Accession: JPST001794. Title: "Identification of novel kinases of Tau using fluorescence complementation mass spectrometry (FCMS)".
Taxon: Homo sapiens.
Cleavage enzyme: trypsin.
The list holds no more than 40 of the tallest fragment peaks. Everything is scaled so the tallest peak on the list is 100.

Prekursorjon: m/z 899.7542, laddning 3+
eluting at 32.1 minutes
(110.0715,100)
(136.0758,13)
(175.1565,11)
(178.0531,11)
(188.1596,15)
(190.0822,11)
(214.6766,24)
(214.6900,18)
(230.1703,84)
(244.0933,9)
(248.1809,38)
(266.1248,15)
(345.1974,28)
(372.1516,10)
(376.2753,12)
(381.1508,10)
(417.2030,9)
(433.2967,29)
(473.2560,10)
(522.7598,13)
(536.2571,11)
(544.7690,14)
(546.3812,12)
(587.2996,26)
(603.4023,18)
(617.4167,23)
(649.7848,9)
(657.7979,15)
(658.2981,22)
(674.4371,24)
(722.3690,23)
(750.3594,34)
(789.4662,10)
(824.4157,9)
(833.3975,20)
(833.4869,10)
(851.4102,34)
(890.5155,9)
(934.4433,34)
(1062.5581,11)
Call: [TMT6plex]-DQGGYTM[Oxidation]HQDQEGDTD[Carbamidomethyl]AGLK[TMT6plex] [low, 50%]
Observed mass: 2696.241 Da
Peak assignments: 376.2753 is y_1 | 546.3812 is y_3 | 617.4167 is y_4 | 789.4662 is y_5 | 890.5155 is y_6 | 1062.5581 is y_8 | 345.1974 is b_1 | 473.2560 is b_2 | 587.2996 is b_4 | 750.3594 is b_5 | 851.4102 is b_6 | 833.3975 is b_6-H2O | 934.4433 is b_7-CH4SO | 722.3690 is a_5 | 244.0933 is int. QD | 266.1248 is int. HQ | 372.1516 is int. QDQ | 381.1508 is int. HQD | 110.0715 is H immonium | 136.0758 is Y immonium | 230.1703 is intact tag